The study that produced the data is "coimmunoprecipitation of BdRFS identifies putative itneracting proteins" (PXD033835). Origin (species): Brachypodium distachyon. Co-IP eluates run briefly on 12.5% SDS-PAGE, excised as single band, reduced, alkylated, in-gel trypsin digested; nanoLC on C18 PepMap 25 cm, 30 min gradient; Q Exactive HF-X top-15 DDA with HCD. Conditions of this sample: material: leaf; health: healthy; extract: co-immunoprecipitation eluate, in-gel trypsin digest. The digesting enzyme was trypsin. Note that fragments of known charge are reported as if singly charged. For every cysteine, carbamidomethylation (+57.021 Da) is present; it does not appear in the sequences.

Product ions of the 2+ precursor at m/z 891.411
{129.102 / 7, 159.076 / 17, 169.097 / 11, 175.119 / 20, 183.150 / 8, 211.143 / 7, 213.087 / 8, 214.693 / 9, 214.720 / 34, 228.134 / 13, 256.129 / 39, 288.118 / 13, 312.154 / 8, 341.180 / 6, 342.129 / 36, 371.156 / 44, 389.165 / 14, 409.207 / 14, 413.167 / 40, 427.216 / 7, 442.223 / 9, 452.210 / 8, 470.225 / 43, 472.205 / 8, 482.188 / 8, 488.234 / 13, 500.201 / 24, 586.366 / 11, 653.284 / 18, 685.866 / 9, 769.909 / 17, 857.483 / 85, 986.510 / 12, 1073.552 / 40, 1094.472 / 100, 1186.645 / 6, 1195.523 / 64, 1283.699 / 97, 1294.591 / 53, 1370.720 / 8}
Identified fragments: 159.08 = b2, 175.12 = y1, 256.13 = internal PTG, 288.12 = b3, 371.16 = b4-H2O, 389.17 = b4, 470.23 = b5-H2O, 488.23 = b5, 653.28 = y5, 1094.47 = y10, 1195.52 = y11, 1294.59 = y12
Peptide matches:
1) SAETVVTPTGADGEYER [secure, 99%]
Modified residues: none
Calculated mass: 1780.8115 Da
Taxon: Brachypodium distachyon
Peptide ends: one end was not made by the enzyme